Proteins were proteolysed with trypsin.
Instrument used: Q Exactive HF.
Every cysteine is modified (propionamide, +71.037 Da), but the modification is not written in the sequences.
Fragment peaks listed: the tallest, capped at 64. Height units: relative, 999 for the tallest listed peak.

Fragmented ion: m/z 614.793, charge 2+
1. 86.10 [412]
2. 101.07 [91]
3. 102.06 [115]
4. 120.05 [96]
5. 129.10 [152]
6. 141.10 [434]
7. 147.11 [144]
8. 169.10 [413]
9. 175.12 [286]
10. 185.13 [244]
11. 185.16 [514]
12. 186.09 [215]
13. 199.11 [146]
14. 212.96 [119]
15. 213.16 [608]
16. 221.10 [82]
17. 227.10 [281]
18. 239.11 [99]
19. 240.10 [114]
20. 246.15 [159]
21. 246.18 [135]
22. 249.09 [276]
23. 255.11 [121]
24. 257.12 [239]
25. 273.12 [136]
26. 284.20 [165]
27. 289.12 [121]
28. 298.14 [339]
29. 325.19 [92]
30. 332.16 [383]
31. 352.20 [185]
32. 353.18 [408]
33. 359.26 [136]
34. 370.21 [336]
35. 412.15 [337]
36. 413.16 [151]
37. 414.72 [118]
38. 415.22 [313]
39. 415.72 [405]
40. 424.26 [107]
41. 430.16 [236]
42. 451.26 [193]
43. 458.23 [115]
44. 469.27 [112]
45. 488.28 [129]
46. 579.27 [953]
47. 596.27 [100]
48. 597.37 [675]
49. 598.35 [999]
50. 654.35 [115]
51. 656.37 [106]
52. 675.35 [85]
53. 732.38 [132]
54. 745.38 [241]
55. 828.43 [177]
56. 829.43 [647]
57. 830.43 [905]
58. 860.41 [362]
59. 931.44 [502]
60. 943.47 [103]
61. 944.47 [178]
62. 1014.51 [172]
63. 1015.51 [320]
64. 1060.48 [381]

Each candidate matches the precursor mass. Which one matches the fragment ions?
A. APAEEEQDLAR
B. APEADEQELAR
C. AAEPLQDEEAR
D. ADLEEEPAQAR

Best fit: B
Ion types: b and y; matched: 6 for A, 10 for B, 4 for C and 3 for D.

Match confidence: near certain
Ion assignments: 175.12 (y1 +R), 246.15 (y2 +A), 488.28 (y4 +EL), 745.38 (y6 +EQ), 860.41 (y7 +D), 931.44 (y8 +A), 1060.48 (y9 +E), 579.27 (y10++ +P), 169.10 (b2 +AP), 298.14 (b3 +E), 141.10 (a2), 413.16 (internal PEAD), 86.10 (imm L/I), 101.07 (imm Q), 102.06 (imm E)